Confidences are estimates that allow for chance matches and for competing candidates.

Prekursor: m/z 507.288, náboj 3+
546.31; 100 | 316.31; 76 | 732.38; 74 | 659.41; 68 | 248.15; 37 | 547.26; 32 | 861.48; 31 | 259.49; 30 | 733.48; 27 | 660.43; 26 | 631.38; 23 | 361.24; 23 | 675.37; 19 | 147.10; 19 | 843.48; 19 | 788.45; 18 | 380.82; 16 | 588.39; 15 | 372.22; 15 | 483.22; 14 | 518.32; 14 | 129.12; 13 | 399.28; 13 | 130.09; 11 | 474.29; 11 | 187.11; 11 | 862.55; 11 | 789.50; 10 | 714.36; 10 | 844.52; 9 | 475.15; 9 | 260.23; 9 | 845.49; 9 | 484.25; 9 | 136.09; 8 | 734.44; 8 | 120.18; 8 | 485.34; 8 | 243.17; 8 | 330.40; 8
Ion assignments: 147.10 = y(1) +K; 248.15 = y(2) +T; 361.24 = y(3) +I; 474.29 = y(4) +L; 588.39 = y(5) +N; 675.37 = y(6) +S; 732.38 = y(7) +G; 861.48 = y(8) +E; 136.09 = b(2)++ +LR; 399.28 = b(3) +E; 546.31 = b(4) +F; 659.41 = b(5) +L; 330.40 = b(5)++; 788.45 = b(6) +E; 129.12 = y(1)-H2O; 843.48 = y(8)-H2O; 518.32 = a(4); 631.38 = a(5); 120.18 = immonium F; 547.26 = b(4) iso1; 660.43 = b(5) iso1; 733.48 = y(7) iso1; 789.50 = b(6) iso1; 844.52 = y(8)-H2O iso1; 862.55 = y(8) iso1
Match: LREFLEGSNLITK (0.99)
Calculated monoisotopic mass: 1518.8406 Da | Matched intensity: 72% | Bonds covered: 11 of 12 | Neutral mass: 1518.842 Da

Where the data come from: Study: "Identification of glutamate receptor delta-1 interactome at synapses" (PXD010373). Sample origin: Mus musculus. Sample details: strain: Swiss; material: brain synaptic membrane fraction; time: postnatal day 15; extract: immunoprecipitation, on-bead tryptic digest. The peptides come from proteins digested with trypsin. The measurements used Orbitrap Fusion Lumos as the mass spectrometer and HCD for fragmentation. Fragment m/z values are accurate only to about 0.5.